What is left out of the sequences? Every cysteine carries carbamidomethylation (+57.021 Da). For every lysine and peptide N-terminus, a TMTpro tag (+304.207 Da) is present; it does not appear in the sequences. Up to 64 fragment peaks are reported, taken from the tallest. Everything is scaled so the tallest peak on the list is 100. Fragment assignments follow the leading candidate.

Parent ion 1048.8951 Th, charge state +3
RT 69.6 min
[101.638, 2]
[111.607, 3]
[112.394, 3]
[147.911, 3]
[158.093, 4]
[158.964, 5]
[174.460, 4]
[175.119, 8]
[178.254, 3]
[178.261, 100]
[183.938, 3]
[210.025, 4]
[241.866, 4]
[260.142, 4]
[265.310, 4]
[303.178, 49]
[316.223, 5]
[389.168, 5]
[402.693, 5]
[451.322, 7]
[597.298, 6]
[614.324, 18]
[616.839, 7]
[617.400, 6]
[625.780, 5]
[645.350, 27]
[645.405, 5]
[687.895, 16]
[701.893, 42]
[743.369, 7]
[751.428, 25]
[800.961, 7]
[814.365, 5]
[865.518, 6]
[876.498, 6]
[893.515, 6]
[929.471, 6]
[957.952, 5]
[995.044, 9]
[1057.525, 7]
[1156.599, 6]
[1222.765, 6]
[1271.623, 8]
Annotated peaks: y1-NH3 (158.093); y1 (175.119); y2 (303.178); SSVD internal (389.168); y5-NH3 (597.298); y5 (614.324); b8^2 (616.839); b9^2 (645.350); b10^2 (701.893); y6 (743.369); b11^2 (751.428); b12^2 (800.961); a5 (865.518); b5-NH3 (876.498); b5 (893.515); y8 (929.471); b16^2 (995.044); y9 (1057.525); y10 (1156.599); y11 (1271.623)
Potential peptides:
1) DRAVFPQNGLVVSSVDVQSVEPVDQR	0.99
PTMs: only the fixed ones
Chemical formula: C130[13C]7H223N37[15N]2O45
Explained intensity: 56%
Bonds covered: 14 of 25
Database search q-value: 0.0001
Source protein: Major vault protein (Mvp, Q9EQK5)
Residues: 624-649
Species: Mus musculus
Order not fixed by the main ion series: D1-F5, P6-N8, S13-V15, S19-V20, P22-D24

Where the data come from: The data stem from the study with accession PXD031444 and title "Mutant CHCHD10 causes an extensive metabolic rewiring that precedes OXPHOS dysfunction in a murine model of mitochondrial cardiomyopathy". Sample from Mus musculus. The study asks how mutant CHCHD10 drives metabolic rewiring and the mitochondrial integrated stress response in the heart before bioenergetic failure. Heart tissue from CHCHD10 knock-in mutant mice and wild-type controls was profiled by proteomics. Proteins were proteolysed with trypsin. Measured on Orbitrap Fusion Lumos (HCD).